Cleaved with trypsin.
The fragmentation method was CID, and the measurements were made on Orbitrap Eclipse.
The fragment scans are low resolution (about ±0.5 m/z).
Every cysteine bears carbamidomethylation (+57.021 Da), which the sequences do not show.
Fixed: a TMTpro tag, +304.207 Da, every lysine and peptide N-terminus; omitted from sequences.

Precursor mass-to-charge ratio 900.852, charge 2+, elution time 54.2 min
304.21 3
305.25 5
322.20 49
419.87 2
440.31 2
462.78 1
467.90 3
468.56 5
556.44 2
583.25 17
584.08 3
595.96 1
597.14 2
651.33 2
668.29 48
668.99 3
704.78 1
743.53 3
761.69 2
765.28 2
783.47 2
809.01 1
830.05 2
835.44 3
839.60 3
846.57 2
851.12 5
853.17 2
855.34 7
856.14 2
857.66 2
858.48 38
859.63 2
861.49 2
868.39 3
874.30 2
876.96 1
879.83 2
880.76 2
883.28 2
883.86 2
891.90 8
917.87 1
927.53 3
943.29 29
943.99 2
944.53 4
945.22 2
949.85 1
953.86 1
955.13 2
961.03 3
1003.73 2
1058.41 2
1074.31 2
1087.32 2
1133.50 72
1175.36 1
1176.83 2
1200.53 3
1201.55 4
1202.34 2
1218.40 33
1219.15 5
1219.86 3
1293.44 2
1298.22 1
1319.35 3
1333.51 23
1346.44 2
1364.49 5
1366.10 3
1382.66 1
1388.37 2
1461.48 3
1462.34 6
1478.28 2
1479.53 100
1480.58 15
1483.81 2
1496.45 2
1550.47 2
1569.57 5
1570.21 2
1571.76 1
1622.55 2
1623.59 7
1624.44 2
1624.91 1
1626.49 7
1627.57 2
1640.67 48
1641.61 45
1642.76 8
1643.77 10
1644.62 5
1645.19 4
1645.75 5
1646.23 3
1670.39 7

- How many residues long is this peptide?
  11 amino acid residues.

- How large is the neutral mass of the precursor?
  1799.689 Da, calculated as (m/z − 1.00728) × 2.

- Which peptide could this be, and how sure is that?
  YDCDCDCADFR
How sure: almost certain
Competing matches: none

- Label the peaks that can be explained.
  304.21 y2-18
305.25 y2-17
322.20 y2
440.31 a1
583.25 b2
584.08 b2 M+1
651.33 y5-17
668.29 y5
743.53 b3
858.48 b4
859.63 b4 M+1
891.90 parent-18^2
943.29 y7
1133.50 b6
1200.53 y9-18
1218.40 y9
1333.51 y10
1346.44 b8-18
1364.49 b8
1461.48 b9-18
1479.53 b9
1480.58 b9 M+1
1626.49 b10
1627.57 b10 M+1

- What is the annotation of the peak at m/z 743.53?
  m/z 743.53 represents b3, namely the first 3 residues (YDC), charge 1+.

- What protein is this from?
  Gamma-crystallin S (Crygs, O35486), residues 21 to 31.

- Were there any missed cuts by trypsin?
  No missed cleavages.